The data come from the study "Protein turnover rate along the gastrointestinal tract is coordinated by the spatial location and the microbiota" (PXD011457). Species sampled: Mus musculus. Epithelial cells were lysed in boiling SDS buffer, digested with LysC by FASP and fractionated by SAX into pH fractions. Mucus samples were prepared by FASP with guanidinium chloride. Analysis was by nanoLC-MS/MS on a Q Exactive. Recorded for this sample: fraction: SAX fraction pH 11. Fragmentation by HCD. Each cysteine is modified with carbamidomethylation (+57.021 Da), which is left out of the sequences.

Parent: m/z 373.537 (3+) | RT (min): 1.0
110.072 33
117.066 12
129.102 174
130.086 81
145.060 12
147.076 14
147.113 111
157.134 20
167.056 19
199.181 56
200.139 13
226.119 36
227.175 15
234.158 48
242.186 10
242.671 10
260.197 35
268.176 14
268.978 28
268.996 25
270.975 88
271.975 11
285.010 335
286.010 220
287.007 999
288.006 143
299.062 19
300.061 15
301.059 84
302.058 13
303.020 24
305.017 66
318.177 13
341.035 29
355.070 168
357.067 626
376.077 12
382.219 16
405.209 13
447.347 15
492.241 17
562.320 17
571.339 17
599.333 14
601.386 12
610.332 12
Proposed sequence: KRNLDSSGNK
Assignment confidence: fairly confident
Monoisotopic mass: 1117.5840 Da
Explained intensity: 12%
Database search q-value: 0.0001
Taxon: Mus musculus
Measured neutral mass: 1117.589 Da
Fragment assignments:
110.072 33 unknown
117.066 12 unknown
129.102 174 y1-H2O
130.086 81 y1-NH3
145.060 12 unknown
147.076 14 unknown
147.113 111 y1
157.134 20 unknown
167.056 19 unknown
199.181 56 unknown
200.139 13 unknown
226.119 36 unknown
227.175 15 unknown
234.158 48 unknown
242.186 10 unknown
242.671 10 unknown
260.197 35 unknown
268.176 14 b2-NH3
268.978 28 unknown
268.996 25 unknown
270.975 88 unknown
271.975 11 unknown
285.010 335 unknown
286.010 220 unknown
287.007 999 unknown
288.006 143 unknown
299.062 19 unknown
300.061 15 unknown
301.059 84 unknown
302.058 13 unknown
303.020 24 unknown
305.017 66 unknown
318.177 13 y3
341.035 29 unknown
355.070 168 unknown
357.067 626 unknown
376.077 12 unknown
382.219 16 b3-NH3
405.209 13 y4
447.347 15 unknown
492.241 17 y5
562.320 17 unknown
571.339 17 unknown
599.333 14 unknown
601.386 12 unknown
610.332 12 b5-NH3